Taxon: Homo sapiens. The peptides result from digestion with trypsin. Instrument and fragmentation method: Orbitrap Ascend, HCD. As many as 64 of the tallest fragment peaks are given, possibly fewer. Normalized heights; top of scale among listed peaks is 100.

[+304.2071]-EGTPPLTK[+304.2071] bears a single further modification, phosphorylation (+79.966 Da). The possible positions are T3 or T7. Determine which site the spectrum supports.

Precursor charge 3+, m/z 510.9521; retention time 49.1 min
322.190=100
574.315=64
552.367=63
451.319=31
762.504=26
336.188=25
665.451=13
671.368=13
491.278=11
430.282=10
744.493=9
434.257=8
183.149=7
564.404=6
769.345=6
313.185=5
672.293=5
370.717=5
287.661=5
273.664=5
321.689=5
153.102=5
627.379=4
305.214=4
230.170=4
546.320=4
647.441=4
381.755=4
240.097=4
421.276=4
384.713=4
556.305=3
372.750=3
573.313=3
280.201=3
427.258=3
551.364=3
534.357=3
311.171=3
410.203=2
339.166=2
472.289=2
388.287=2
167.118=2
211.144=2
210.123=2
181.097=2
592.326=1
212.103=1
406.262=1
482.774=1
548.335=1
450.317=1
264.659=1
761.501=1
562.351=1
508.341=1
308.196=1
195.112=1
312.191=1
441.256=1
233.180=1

Site assignment: T3 ([+304.2071]-EGT[+79.9663]PPLTK[+304.2071]). A fit to y2 at 552.367, y3 at 665.451 and y4 at 762.504 is obtained with T3 and not with T7.

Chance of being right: 99%
Labelled peaks: int PP-CO (167.118), int PL-CO (183.149), int PP (195.112), int PL (211.144), tag ion (305.214), int PPL (308.196), int PLT (312.191), y4-H2O++ (372.750), y4++ (381.755), a1 (406.262), y5-H2O++ (421.276), y5++ (430.282), b1 (434.257), y1 (451.319), b2 (491.278), y2-H2O (534.357), y2 (552.367), b3-H3PO4 (574.315), y3-H2O (647.441), y3 (665.451), b4-H3PO4 (671.368), b3 (672.293), y4-H2O (744.493), y4 (762.504), b4 (769.345)